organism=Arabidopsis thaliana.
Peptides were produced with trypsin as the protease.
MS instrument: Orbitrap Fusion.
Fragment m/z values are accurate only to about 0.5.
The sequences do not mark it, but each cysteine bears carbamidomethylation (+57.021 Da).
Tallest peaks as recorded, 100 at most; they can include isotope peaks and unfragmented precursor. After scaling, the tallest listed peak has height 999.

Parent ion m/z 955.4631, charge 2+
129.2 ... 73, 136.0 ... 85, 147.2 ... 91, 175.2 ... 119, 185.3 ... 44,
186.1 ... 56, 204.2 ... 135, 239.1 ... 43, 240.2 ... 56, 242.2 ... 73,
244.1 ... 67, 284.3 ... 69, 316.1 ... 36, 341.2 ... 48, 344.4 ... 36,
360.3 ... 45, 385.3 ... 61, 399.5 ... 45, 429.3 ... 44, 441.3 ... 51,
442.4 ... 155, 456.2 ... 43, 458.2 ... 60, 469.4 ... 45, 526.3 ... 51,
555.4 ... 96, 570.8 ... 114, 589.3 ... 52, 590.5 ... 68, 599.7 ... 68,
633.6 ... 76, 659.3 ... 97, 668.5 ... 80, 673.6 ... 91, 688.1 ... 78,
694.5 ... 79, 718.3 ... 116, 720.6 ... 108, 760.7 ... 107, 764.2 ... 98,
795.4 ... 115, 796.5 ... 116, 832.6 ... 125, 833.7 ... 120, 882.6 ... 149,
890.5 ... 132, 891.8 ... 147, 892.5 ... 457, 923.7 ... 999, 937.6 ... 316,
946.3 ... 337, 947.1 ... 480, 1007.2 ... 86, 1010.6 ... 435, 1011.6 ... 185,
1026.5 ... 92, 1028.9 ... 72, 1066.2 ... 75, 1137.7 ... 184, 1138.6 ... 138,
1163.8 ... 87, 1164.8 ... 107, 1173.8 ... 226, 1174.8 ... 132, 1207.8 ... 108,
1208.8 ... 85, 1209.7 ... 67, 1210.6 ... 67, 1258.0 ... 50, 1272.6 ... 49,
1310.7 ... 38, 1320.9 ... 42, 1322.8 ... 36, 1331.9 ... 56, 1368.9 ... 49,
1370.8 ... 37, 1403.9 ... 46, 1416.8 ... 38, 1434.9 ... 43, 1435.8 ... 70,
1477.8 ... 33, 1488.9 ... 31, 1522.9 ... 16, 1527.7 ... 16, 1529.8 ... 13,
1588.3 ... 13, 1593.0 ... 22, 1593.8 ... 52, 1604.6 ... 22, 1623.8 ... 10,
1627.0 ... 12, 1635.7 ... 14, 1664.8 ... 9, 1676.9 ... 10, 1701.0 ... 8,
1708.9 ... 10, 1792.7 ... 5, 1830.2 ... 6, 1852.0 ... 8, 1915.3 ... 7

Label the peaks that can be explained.
147.2 = y(1)+, 284.3 = y(2)+, 385.3 = y(3)+, 442.4 = y(4)+, 555.4 = y(5)+, 668.5 = y(6)+, 1010.6 = y(10)+, 1173.8 = y(11)+, 1320.9 = y(12)+, 1434.9 = y(13)+, 718.3 = y(13)++, 1593.0 = y(15)+, 590.5 = b(6)+, 129.2 = y(1)-H2O+, 1416.8 = y(13)-H2O+, 458.2 = b(5)-H2O+, 720.6 = b(7)-NH3+, 882.6 = b(17)++ or b(8)-H2O+, 946.3 = parent-H2O++, 136.0 = imm. Y, 1011.6 = y(10)+ isotope, 1174.8 = y(11)+ isotope

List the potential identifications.
LGM[+15.9949]GTNM[+15.9949]YPSSALLGTHK (prob. 99%)

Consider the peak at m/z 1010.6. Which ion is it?
At m/z 1010.6 the ion is y(10)+, which denotes the last 10 residues (PSSALLGTHK), charge 1+.

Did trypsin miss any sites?
There are none.

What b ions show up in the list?
b6.

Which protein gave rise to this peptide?
ATPase 2, plasma membrane-type (AHA2, P19456), residues 525 to 542; it is shared, with other genes numbering 2.